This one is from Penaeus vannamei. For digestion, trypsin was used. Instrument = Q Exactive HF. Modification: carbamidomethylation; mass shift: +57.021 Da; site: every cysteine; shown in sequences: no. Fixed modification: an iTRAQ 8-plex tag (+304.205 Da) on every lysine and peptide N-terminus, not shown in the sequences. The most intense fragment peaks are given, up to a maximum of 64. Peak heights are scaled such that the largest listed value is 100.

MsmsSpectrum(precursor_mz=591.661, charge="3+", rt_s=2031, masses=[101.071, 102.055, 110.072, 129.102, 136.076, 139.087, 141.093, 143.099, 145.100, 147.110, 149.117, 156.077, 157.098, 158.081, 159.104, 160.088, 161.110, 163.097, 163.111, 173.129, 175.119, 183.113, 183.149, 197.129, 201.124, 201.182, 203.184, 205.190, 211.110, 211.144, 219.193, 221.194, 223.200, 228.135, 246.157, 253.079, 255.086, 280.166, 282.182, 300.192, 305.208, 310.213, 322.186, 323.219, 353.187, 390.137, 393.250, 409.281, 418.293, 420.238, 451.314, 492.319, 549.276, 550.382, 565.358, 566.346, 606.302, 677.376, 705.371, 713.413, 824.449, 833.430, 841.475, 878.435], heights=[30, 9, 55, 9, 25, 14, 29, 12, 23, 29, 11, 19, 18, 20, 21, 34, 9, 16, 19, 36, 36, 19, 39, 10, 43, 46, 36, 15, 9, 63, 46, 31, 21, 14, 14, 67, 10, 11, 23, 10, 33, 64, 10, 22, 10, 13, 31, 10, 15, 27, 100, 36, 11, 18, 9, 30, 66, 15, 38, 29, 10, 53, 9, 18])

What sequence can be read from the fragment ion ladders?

Neutral precursor mass: 1771.961 Da, from m/z 591.661 at charge 3+.

y series from the C-terminal end, starting value H2O + H+ (19.018):
y1 451.314: +432.296 = K(+304.21)
y2 566.346: +115.032 = D
y3 713.413: +147.067 = F
y4 841.475: +128.062 = Q
Gap from the last y ion to MH+: 931.49 = residues not identified by this step

Here is the b series, read from the N-terminus and starting from a proton (1.007):
b1 420.238: +419.231 = D with the terminal +304.21
b2 549.276: +129.038 = E
b3 606.302: +57.026 = G
b4 705.371: +99.069 = V
b5 833.430: +128.059 = Q

Across the two ladders, b 833.430 to the complement of y 841.475: 99.07 = V

matched_peptide = DEGVQVQFDK; calculated_mass = 1771.957 Da.

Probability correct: 99%
Labelled peaks: 101.07 Q immonium | 102.06 E immonium | 420.24 b1 | 451.31 y1 | 549.28 b2 | 566.35 y2 | 606.30 b3 | 677.38 y9++ | 705.37 b4 | 713.41 y3 | 824.45 y4-NH3 | 833.43 b5 | 841.48 y4